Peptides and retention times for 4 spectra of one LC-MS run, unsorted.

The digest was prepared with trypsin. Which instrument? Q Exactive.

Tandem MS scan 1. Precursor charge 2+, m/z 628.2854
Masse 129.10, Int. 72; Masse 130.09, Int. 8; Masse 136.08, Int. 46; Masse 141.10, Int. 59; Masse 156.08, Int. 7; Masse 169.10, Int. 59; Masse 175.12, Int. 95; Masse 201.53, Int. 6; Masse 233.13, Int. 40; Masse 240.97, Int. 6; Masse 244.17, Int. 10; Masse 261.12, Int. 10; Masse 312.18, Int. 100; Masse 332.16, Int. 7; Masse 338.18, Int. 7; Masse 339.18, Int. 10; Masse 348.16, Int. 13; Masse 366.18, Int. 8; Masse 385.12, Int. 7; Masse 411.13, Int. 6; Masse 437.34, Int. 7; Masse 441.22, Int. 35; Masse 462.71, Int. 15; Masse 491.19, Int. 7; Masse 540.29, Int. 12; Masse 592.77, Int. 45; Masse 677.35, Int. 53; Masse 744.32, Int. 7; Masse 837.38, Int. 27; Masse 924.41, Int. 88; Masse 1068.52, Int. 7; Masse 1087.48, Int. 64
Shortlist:
1) APYSC[Carbamidomethyl]HVEHR (confidence 99%)
Fragment assignments:
- y1, 175.12
- y2, 312.18
- y3, 441.22
- y4, 540.29
- y5, 677.35
- y5(2+), 339.18
- y6, 837.38
- y7, 924.41
- y7(2+), 462.71
- y8, 1087.48
- y9(2+), 592.77
- b2, 169.10
- b3, 332.16
- a2, 141.10
- int PY-CO, 233.13
- int PY, 261.12
- int HVE, 366.18
- int YSC[Carbamidomethyl], 411.13
- immonium Y, 136.08
Recorded at 20.6 min

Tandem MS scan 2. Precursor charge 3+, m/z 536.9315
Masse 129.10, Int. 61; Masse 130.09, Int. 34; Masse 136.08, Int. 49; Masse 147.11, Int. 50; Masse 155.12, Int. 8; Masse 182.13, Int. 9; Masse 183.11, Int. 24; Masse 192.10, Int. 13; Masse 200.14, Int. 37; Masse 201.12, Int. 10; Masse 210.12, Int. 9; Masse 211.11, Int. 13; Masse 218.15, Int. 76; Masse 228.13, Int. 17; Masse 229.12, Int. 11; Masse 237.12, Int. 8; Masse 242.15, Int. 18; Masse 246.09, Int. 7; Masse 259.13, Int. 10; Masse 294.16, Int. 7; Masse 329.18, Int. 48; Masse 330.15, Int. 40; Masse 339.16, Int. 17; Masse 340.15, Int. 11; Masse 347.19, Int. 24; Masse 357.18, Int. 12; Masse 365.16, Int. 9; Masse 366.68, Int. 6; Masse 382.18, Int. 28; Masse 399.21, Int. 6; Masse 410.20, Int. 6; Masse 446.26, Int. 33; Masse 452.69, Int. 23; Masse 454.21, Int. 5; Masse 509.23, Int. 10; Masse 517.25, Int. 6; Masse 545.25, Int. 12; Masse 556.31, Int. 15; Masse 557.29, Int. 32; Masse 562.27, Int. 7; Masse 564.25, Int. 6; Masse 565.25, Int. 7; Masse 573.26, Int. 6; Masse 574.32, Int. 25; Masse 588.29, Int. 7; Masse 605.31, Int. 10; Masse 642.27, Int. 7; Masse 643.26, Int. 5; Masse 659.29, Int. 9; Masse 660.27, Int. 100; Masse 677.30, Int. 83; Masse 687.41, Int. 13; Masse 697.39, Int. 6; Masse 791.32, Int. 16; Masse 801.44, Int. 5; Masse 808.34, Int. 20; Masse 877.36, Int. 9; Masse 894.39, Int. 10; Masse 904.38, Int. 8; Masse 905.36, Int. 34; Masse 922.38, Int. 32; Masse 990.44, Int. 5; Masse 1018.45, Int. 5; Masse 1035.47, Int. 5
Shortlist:
1) QNRYDMNIQVEAK (confidence 99%)
Fragment assignments:
- y1, 147.11
- y2, 218.15
- y3, 347.19
- y4, 446.26
- y5, 574.32
- y6, 687.41
- y7, 801.44
- b3, 399.21
- b4, 562.27
- b5, 677.30
- b6, 808.34
- b7, 922.38
- b8, 1035.47
- y1-H2O, 129.10
- y1-NH3, 130.09
- y2-H2O, 200.14
- y2-NH3, 201.12
- y3-H2O, 329.18
- y5-H2O, 556.31
- y5-NH3, 557.29
- b3-NH3, 382.18
- b4-NH3, 545.25
- b5-H2O, 659.29
- b5-NH3, 660.27
- b5-H2O(2+), 330.15
- b6-NH3, 791.32
- b7-H2O, 904.38
- b7-NH3, 905.36
- b7-H2O(2+), 452.69
- b8-NH3, 1018.45
- b8-H2O(2+), 509.23
- b9-H2O(2+), 573.26
- a7, 894.39
- int VE-H2O, 211.11
- int NI, 228.13
- int VE, 229.12
- int IQ, 242.15
- int MN, 246.09
- int QVE-H2O, 339.16
- int QVE, 357.18
- immonium Y, 136.08
Recorded at 42.3 min

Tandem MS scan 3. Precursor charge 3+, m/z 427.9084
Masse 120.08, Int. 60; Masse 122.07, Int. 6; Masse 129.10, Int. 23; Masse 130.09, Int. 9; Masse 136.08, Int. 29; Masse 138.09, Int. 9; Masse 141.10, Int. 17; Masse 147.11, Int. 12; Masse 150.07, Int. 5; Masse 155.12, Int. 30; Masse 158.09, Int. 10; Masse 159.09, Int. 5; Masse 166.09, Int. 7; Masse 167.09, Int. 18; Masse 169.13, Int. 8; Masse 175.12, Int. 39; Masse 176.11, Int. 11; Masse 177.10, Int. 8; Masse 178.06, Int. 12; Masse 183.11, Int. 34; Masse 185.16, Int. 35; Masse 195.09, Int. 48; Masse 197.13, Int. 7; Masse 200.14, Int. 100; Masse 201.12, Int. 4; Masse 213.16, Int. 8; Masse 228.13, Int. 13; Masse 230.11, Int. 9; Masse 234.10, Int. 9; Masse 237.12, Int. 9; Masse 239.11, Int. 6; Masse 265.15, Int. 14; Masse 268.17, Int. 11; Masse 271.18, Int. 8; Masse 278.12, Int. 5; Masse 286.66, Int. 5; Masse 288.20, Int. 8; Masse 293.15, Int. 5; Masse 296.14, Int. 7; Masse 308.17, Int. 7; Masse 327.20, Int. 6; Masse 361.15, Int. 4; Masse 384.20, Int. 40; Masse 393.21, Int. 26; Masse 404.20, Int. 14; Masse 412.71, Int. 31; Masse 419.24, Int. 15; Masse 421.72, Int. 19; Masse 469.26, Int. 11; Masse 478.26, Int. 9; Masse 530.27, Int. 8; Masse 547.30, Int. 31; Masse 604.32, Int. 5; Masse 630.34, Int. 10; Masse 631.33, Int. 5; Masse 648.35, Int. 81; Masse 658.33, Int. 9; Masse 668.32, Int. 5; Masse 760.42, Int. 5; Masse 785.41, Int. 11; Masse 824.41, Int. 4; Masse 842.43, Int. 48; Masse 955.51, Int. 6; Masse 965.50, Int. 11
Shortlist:
1) NLVIGHTQMLR (confidence 99%)
Fragment assignments:
- y1, 175.12
- y2, 288.20
- y3, 419.24
- y4, 547.30
- y5, 648.35
- y6, 785.41
- y6(2+), 393.21
- y7, 842.43
- y7(2+), 421.72
- y8, 955.51
- y8(2+), 478.26
- b2, 228.13
- b3, 327.20
- y1-NH3, 158.09
- y2-NH3, 271.18
- y4-NH3, 530.27
- y5-H2O, 630.34
- y6-H2O(2+), 384.20
- y7-H2O, 824.41
- y7-H2O(2+), 412.71
- y8-H2O(2+), 469.26
- a2, 200.14
- int GH-CO, 167.09
- int LV-CO, 185.16
- int GH, 195.09
- int LV, 213.16
- int TQ, 230.11
- int HT, 239.11
- int GHT-H2O, 278.12
- int GHT, 296.14
- int IGH, 308.17
- int TQM, 361.15
Recorded at 50.0 min

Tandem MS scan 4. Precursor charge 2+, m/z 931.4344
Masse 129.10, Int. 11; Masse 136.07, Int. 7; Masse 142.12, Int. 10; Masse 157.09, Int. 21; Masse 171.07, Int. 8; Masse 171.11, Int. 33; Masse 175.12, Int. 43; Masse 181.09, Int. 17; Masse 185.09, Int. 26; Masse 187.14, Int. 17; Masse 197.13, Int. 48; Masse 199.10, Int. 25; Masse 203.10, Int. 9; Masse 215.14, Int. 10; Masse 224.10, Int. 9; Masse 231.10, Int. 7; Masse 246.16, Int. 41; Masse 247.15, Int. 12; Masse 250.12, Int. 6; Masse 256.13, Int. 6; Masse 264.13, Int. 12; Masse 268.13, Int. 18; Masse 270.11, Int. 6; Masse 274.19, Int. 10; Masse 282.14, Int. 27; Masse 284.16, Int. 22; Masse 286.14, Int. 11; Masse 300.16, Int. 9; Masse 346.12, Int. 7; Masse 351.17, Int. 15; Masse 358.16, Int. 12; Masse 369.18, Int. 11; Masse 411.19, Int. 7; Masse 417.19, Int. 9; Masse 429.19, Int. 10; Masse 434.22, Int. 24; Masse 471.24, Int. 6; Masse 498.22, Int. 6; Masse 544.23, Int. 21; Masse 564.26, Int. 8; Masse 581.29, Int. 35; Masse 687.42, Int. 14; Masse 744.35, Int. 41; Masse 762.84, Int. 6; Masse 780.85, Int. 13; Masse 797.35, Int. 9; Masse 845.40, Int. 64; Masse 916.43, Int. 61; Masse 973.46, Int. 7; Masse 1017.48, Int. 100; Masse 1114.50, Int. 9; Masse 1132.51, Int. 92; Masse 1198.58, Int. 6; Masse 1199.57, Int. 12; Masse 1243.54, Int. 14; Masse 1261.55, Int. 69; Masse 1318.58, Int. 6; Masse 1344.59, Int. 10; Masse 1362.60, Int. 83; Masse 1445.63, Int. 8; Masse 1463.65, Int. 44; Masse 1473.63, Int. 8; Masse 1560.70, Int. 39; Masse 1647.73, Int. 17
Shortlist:
1) ITSPTTEDTATYFC[Carbamidomethyl]VR (confidence 99%)
Fragment assignments:
- y1, 175.12
- y2, 274.19
- y3, 434.22
- y4, 581.29
- y5, 744.35
- y7, 916.43
- y9, 1132.51
- y10, 1261.55
- y11, 1362.60
- y12, 1463.65
- y13, 1560.70
- y13(2+), 780.85
- y14, 1647.73
- b2, 215.14
- b10, 1017.48
- y3-NH3, 417.19
- y4-NH3, 564.26
- y9-H2O, 1114.50
- y10-H2O, 1243.54
- y11-H2O, 1344.59
- y12-H2O, 1445.63
- b2-H2O, 197.13
- b3-H2O, 284.16
- a2, 187.14
- int TE, 231.10
- int TSP-H2O, 268.13
- int PTT-H2O, 282.14
- int TSP, 286.14
- int PTT, 300.16
- int TED, 346.12
- int PTTE, 429.19
- int PTTED, 544.23
- immonium Y, 136.07
Recorded at 62.9 min